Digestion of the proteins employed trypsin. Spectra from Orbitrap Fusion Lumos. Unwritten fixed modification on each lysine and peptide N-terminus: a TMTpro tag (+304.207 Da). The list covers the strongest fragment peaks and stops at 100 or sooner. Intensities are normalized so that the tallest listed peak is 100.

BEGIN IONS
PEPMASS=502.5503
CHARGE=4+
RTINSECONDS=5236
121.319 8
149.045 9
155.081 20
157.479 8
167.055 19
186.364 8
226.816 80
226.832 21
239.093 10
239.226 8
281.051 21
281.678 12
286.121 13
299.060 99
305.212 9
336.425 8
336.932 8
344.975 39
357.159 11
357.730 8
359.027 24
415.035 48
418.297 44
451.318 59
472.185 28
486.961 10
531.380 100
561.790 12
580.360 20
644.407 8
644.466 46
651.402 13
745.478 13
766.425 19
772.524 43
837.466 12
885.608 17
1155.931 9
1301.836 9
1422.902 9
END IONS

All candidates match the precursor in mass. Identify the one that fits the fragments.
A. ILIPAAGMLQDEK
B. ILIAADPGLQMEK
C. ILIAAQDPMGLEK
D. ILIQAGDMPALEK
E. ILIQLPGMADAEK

Option E: ILIQLPGMADAEK. The b and y ion matches total 5 for A, 5 for B, 5 for C, 6 for D and 11 for E.

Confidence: 99%
Fragment assignments: y1 (451.318), y2 (580.360), y3 (651.402), y4 (766.425), y5 (837.466), y8^2 (561.790), b1 (418.297), b2 (531.380), b3 (644.466), b4 (772.524), b5 (885.608), y2-H2O^2 (281.678), int. PG (155.081), int. PGM (286.121), int. PGMA (357.159), int. PGMAD (472.185), whole tag (305.212)